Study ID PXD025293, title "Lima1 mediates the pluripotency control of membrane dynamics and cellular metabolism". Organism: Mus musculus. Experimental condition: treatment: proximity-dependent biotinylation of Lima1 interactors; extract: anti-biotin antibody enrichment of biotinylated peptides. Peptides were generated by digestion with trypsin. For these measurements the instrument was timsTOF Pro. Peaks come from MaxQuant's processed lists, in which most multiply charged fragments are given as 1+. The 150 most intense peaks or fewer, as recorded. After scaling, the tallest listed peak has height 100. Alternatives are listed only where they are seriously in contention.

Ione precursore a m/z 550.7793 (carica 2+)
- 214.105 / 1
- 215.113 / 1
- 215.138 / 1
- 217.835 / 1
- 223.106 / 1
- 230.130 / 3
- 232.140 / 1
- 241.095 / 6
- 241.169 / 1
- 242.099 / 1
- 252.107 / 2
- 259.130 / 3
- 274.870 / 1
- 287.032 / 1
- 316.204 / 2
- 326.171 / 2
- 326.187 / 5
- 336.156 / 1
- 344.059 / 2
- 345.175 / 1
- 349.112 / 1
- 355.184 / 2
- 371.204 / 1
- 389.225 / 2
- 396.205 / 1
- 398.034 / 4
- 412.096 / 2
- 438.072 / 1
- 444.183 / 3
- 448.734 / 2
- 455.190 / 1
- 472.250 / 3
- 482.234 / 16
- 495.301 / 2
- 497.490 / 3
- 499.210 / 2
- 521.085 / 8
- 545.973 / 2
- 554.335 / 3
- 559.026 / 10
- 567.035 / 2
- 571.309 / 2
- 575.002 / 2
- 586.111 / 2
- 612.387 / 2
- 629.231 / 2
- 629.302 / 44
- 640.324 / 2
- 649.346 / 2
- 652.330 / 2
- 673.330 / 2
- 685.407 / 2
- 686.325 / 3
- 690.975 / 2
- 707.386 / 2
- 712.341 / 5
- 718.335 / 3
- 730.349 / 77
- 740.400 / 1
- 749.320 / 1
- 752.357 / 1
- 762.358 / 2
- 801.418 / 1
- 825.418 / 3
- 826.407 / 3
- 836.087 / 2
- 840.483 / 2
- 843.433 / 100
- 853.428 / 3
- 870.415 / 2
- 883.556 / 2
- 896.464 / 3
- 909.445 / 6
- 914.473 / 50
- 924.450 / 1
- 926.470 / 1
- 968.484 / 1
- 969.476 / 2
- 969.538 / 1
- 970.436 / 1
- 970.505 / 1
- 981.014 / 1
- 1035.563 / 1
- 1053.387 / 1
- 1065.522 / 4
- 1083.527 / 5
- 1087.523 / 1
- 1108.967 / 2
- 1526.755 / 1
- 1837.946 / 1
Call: WALTFSYGR
P(correct): 99%
Other possibilities: none close
Modifications: none | Molecular formula: C53H73N13O13 | Bonds covered: 6 of 8 | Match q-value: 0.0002 | Observed mass: 1099.544 Da | Specificity: one end was not made by the enzyme | Residues the ladder does not order: S6-Y7, G8-R9
Peak annotations: 843.43 is y7, 730.35 is y6, 914.47 is y8, 629.30 is y5, 482.23 is y4, 712.34 is y6-H2O, 826.41 is y7-NH3, 230.13 is a2, 825.42 is y7-H2O, 472.25 is b4, 896.46 is y8-H2O, 448.73 is y8-H2O^2+, 455.19 is int FSYG, 371.20 is b3, 336.16 is int TFS, 215.11 is y2-NH3, 232.14 is y2, 215.14 is int LT